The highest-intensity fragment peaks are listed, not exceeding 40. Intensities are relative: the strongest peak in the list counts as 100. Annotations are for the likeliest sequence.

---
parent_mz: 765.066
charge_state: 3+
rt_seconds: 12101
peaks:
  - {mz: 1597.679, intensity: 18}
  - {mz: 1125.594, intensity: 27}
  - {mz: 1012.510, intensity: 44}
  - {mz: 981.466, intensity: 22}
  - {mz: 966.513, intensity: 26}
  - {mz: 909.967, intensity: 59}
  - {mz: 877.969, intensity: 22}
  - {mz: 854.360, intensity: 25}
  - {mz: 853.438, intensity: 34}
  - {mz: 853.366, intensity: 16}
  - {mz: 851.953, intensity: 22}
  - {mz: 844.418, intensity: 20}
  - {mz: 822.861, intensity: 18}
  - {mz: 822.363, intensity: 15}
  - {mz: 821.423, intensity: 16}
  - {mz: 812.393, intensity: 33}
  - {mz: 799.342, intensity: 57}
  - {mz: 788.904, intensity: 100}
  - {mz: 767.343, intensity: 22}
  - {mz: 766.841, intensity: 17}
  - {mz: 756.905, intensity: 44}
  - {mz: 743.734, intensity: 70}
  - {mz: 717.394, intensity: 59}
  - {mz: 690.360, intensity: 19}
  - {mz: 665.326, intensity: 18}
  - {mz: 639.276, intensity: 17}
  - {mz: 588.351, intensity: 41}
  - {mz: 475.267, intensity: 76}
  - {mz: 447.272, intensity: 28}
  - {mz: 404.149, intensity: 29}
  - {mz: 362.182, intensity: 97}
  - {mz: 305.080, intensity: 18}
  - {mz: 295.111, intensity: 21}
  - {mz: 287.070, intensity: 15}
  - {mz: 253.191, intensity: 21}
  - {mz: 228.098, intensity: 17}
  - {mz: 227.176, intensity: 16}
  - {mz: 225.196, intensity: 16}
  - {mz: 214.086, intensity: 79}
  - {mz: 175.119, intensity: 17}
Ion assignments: 175.119 is y1, 639.276 is y5, 853.366 is y7, 981.466 is y8, 788.904 is y14²⁺, 909.967 is y16²⁺, 966.513 is y17²⁺, 690.360 is y18³⁺, 362.182 is b3, 475.267 is b4, 588.351 is b5, 717.394 is b6, 756.905 is y14-CH4SO²⁺, 844.418 is y15-H2O²⁺, 877.969 is y16-CH4SO²⁺, 447.272 is a4, 743.734 is p-CH4SO³⁺, 227.176 is LL internal
Best hit: [-17.0265]-QLHLLEPLGNTLKDVSETM[+15.9949]R
Probability: 0.90
PTMs: cyclisation to pyroglutamate on the N-terminus and oxidation on M19
Elemental formula: C99H165N27O33S
Intensity explained: 56%
Bonds covered: 9 of 19
Source protein: Proteasome-associated protein ECM29 homolog (CG8858, Q9V677)
Position in protein: 687-706
Taxon: Drosophila melanogaster
Observed mass: 2292.176 Da
Order not shown by the fragments: Q1-L2, P7-L12, D14-V15, S16-M19

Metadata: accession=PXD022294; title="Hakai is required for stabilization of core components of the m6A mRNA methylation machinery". Species of origin: Drosophila melanogaster. Recorded for this sample: strain: S2R+; material: cells; genotype: control knockdown (lacZ dsRNA). Proteins were proteolysed with trypsin. Acquired on Q Exactive Plus with HCD.